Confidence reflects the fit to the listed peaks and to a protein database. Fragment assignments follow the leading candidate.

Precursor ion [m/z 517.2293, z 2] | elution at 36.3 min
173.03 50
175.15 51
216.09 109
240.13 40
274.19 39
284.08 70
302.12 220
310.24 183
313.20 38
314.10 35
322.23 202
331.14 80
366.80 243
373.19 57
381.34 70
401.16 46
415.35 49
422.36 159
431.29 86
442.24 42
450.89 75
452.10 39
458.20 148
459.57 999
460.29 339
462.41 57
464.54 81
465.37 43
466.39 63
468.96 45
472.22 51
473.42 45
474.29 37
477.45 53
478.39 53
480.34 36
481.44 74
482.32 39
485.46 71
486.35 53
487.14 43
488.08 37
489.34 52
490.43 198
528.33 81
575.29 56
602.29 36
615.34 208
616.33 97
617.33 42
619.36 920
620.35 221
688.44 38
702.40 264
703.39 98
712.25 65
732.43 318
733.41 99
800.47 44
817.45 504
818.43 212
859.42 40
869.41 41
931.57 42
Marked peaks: 173.03 (b(2)) | 175.15 (y(1)) | 274.19 (a(3)) | 284.08 (b(3)-H2O) | 302.12 (b(3)) | 310.24 (y(4)++) | 322.23 (y(2)) | 366.80 (y(5)++) | 415.35 (b(4)) | 422.36 (y(6)-H2O++) | 431.29 (y(6)++) | 442.24 (y(3)-NH3) | 459.57 (y(7)++) | 575.29 (b(5)) | 602.29 (y(4)-NH3) | 619.36 (y(4)) | 620.35 (y(4) iso1) | 712.25 (b(6)) | 732.43 (y(5)) | 733.41 (y(5) iso1) | 859.42 (b(7))
Leading candidate: DGEIC[Carbamidomethyl]HFR (0.99)
Modified residues: carbamidomethylation on C5
Explained intensity: 52%
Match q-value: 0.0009
Source protein: Ribosome-binding ATPase YchF (gtp1, Q600Z9)
Residues: 357-364
Organism: Mesomycoplasma hyopneumoniae
Measured neutral mass: 1032.444 Da
Order not shown by the fragments: none

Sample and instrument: Organisms in this study: Mesomycoplasma hyopneumoniae 232 and Mycoplasma feriruminatoris. Sample conditions: strain: 232; material: cells; medium: Hayflick medium without glucose with 0.5% sodium pyruvate; time: 48 h growth. The protein sample was treated with trypsin for digestion. Fragmentation: CID; instrument: LTQ Orbitrap Velos. Fragment tolerance: 0.5 m/z.